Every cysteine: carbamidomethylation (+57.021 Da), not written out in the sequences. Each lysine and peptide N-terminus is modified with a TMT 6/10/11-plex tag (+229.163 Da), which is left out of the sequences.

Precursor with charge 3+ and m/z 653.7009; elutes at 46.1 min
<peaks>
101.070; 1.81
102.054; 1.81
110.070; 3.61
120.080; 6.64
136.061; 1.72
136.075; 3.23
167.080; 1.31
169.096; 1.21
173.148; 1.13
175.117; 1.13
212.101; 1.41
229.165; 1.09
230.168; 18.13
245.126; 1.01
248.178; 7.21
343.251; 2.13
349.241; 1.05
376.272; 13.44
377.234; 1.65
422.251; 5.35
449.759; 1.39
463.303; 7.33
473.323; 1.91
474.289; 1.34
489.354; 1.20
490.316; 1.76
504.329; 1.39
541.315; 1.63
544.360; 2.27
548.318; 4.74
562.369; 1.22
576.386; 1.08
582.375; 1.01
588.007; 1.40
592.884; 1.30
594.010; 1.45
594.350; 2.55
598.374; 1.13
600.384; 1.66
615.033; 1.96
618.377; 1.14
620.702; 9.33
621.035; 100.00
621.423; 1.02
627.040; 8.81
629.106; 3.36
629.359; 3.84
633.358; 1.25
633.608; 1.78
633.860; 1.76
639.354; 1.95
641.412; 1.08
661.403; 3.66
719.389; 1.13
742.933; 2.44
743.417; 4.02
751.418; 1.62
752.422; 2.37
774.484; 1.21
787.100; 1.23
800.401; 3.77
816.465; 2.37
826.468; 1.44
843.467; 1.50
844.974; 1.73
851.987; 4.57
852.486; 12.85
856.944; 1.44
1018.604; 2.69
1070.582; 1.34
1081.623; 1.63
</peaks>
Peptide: FLQS[Phospho]RPFIIGDK [0.99]
Mods: phosphorylation on S4
Chemical formula: C83[13C]8H146N19[15N]2O24P
Precursor mass error: +0.6 ppm
Explained intensity: 56%
Cleavages seen: 8 of 11
Taxon: Danio rerio
Residues the ladder does not order: S4-R5, P6-F7, G10-D11
Fragment matches: 621.035 precursor-H3PO4+++, 230.168 cleaved tag, 376.272 y1, 120.080 imm(F), 422.251 b5-H3PO4++, 548.318 y3, 743.417 b11-H3PO4++, 661.403 y4, 1018.604 y7, 742.933 y11-H3PO4++, 101.070 imm(Q), 490.316 b2, 377.234 b1, 774.484 y5, 618.377 b3, 349.241 a1, 245.126 internal PF

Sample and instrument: The sample was taken from Danio rerio. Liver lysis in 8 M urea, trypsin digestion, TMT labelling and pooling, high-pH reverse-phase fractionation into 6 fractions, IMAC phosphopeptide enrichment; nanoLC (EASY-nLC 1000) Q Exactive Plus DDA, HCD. Sample details: material: liver; extract: IMAC phosphopeptide enrichment; tmt mix: wild type and elovl6 knockout livers. Protein cleavage by trypsin. Data were collected with HCD fragmentation on Q Exactive Plus.